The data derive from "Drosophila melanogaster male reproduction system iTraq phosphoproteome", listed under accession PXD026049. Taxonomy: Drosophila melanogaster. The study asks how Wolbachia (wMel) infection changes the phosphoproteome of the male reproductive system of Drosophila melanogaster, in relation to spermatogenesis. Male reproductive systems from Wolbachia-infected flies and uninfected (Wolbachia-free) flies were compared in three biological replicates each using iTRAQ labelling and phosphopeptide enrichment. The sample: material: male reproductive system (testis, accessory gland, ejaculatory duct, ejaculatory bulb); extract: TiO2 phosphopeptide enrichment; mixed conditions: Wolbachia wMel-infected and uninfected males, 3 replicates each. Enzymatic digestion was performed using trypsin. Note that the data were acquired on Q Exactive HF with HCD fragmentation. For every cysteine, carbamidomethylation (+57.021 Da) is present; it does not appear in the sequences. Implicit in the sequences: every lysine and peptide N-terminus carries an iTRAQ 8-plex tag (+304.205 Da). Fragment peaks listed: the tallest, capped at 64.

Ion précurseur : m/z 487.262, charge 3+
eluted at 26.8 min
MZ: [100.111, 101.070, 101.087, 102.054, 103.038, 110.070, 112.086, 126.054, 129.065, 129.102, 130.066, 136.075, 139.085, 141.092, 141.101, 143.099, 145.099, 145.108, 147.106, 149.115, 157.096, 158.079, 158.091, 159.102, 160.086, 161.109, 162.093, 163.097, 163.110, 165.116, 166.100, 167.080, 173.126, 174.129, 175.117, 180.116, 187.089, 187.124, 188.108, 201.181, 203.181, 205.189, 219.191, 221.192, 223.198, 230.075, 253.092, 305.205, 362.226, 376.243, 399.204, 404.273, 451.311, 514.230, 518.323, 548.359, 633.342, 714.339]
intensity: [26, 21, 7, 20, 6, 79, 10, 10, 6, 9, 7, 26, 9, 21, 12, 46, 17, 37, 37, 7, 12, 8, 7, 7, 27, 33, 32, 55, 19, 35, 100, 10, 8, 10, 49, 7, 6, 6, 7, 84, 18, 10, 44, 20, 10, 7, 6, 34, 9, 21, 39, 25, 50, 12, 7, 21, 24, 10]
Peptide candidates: {"VNDLTVDHSR": "99%"}
Formula: C54[13C]7H102N19[15N]O21
Calculated mass: 1458.7734 Da
Explained intensity: 20%
Backbone bonds with an ion: 7 of 9
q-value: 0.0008
Taxon: Drosophila melanogaster
Interpreted peaks: 110.070 (immonium H); 112.086 (immonium R-NH3); 158.091 (y(1)-NH3); 175.117 (y(1)); 399.204 (y(3)); 404.273 (b(1)); 514.230 (y(4)); 518.323 (b(2)); 633.342 (b(3)); 714.339 (y(6))